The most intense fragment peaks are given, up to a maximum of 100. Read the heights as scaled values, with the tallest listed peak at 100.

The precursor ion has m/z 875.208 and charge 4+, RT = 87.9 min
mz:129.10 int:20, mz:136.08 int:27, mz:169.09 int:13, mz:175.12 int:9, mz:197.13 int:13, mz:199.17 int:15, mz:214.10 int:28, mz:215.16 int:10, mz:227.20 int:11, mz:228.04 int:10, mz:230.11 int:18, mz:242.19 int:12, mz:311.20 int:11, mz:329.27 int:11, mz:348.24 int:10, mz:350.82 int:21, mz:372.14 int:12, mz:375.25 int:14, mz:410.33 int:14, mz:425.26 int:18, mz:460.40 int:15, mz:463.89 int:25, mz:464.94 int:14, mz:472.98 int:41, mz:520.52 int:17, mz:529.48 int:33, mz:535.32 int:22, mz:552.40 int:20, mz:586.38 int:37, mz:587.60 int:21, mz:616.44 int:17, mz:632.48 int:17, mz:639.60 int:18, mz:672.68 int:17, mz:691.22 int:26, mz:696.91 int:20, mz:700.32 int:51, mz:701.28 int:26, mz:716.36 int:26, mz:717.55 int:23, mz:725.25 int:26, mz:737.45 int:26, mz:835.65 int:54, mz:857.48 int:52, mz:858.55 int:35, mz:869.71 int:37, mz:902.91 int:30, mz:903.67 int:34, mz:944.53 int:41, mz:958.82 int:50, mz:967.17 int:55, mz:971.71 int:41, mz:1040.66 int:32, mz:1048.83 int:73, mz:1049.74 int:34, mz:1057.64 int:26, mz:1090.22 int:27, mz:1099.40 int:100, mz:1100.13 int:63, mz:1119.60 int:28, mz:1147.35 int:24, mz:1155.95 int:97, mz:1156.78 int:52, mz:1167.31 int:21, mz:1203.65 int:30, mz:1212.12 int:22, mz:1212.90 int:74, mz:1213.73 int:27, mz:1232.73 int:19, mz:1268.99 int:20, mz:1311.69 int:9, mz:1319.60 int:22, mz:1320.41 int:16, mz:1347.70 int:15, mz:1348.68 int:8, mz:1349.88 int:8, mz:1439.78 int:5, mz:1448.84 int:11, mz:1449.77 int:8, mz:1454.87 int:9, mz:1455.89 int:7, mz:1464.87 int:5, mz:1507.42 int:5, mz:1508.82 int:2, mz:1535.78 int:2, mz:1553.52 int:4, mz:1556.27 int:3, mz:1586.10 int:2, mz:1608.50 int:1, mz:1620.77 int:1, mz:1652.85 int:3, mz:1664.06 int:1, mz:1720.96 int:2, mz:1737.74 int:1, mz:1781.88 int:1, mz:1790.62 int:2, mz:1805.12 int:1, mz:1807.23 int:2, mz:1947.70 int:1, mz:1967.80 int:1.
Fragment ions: y1-H2O 129.10, immonium Y 136.08, a2 214.10, b2 242.19, b4-NH3 425.26, y4-H2O 460.40, y5 535.32, b5-H2O 552.40, y6 691.22, b6-NH3 716.36, y15++ 902.91, b8-H2O 944.53, y16++ 967.17, y17++ 1048.83, b9-H2O 1057.64, y18-H2O++ 1090.22, y18++ 1099.40, y9 1119.60, y19++ 1155.95, y20++ 1212.12, y10 1232.73, y21++ 1268.99, y22++ 1319.60, y11 1347.70, y11 M+1 1348.68, y12 1448.84, y12 M+1 1449.77, y24++ 1464.87
Candidates, best first:
1) QIVTQYQTIILTYQENLTDLHQYRGPSFK (confident)
Modified residues: none
Elemental formula: C159H245N41O48
Calculated monoisotopic mass: 3496.7991 Da
Intensity explained: 37%
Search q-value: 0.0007

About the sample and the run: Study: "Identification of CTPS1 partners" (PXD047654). In terms of species, the sample is from Homo sapiens. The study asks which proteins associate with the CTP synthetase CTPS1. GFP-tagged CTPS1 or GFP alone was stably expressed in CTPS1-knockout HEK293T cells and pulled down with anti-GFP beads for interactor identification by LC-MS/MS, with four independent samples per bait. Experimental condition: strain: HEK293T; material: cells; extract: GFP-Trap immunoprecipitate, on-bead tryptic digest. Proteins were subjected to digestion with trypsin. Acquisition: HCD on Orbitrap Fusion. Expect fragment mass errors of up to 0.5 m/z.